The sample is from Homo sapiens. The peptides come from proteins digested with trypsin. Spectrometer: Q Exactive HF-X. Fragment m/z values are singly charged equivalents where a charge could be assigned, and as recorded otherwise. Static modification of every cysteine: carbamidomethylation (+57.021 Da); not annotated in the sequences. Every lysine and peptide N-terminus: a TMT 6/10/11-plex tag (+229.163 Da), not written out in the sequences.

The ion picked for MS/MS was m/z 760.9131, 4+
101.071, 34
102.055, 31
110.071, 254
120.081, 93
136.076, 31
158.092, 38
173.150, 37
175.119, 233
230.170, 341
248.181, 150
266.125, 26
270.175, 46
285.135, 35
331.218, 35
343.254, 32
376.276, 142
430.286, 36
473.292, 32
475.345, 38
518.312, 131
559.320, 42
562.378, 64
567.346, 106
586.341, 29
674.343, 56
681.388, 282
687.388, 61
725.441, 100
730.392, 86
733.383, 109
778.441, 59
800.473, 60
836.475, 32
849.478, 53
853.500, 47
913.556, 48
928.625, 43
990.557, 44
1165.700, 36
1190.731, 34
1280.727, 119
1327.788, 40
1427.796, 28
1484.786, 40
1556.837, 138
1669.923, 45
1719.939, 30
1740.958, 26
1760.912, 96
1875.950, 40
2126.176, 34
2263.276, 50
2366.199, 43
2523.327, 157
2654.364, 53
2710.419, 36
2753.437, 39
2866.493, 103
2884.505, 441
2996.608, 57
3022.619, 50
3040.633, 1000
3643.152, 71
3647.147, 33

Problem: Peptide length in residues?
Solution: It has 23 residues.

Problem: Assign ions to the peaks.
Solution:
ion	m/z
y1 +R	175.119
y4 +MVL	518.312
y6 +PD	730.392
y15	1760.912
y16 +D	1875.950
y22	2710.419
b1 +T	331.218
b3 +AA	473.292
b7	1165.700
b8 +D	1280.727
b9 +F	1427.796
b10 +E	1556.837
b11 +L	1669.923
b12 +A	1740.958
b19	2523.327
b20 +M	2654.364
b21 +V	2753.437
y1-NH3	158.092
p	3040.633
immonium Q	101.071
immonium E	102.055
immonium F	120.081
cleaved tag	230.170

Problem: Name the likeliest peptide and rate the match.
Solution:
1) TAASTFKDFELASAQQRPDMVLR (99%)

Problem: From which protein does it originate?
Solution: TBC1 domain family member 20 (TBC1D20, Q96BZ9), residues 320 to 342.

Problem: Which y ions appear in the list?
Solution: y1, y4, y6, y15, y16 and y22.